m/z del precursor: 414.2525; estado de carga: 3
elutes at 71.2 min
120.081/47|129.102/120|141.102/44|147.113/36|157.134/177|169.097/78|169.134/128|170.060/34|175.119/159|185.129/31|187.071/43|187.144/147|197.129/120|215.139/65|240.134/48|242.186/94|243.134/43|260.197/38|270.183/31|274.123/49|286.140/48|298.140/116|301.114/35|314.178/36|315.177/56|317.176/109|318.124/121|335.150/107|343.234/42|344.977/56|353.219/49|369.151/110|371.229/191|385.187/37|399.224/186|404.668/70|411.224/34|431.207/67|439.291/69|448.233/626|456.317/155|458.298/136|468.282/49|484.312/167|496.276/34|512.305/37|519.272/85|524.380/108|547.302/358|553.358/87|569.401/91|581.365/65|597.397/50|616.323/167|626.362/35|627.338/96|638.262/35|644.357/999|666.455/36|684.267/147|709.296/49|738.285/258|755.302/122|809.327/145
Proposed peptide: LKEIIPVLC[+57.0215]R, very strong
Formula: C56H101N15O14S | Monoisotopic mass: 1239.7373 Da | Bond coverage: 8 of 9 | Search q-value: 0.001 | Source protein: CHK kinase-like domain-containing protein (g.38513, A0A1B6F250)
Labelled peaks:
| m/z | ion |
|---|---|
| 175.119 | y1 +R |
| 335.150 | y2 +C[+57.0215] |
| 448.233 | y3 +L |
| 547.302 | y4 +V |
| 644.357 | y5 +P |
| 242.186 | b2 +LK |
| 371.229 | b3 +E |
| 484.312 | b4 +I |
| 597.397 | b5 +I |
| 318.124 | y2-NH3 |
| 431.207 | y3-NH3 |
| 353.219 | b3-H2O |
| 343.234 | a3 |
| 456.317 | a4 |
| 569.401 | a5 |
| 169.134 | int PV-CO |
| 197.129 | int PV |
| 215.139 | int EI-CO |
| 243.134 | int EI |
| 274.123 | int LC[+57.0215] |

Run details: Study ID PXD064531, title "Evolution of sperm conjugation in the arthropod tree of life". The sample: organism: Cuerna striata; material: spermatostyles (pooled from several males); extract: SDS-PAGE gel slice, in-gel tryptic digest; fraction: gel slice 4. Peptides were produced with trypsin as the protease. Analysis was carried out on Orbitrap Fusion Lumos.